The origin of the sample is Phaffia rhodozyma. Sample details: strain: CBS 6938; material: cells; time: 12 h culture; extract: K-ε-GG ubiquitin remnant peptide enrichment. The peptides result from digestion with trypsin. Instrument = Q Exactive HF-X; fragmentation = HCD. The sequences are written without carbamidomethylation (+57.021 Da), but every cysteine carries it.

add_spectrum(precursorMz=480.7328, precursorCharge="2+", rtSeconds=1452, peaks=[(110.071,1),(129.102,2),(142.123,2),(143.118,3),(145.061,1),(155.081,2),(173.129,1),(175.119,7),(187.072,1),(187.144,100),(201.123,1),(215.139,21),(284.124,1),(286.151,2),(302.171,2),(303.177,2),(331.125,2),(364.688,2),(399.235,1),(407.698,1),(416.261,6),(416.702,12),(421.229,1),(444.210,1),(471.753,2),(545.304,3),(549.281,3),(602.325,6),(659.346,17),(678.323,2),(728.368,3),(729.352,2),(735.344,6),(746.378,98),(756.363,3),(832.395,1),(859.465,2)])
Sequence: GAPGEGMVSR (90%)
Modified residues: none
Chemical formula: C38H65N13O14S
Precursor error: +1.6 ppm
Matched intensity: 10%
Backbone bonds with an ion: 5 of 9
Observed mass: 959.451 Da
Order not shown by the fragments: G1-A2, G6-S9
Ions assigned: 175.119: y1; 549.281: y5; 678.323: y6; 735.344: y7; 832.395: y8; 416.702: y8++; 407.698: y8-H2O++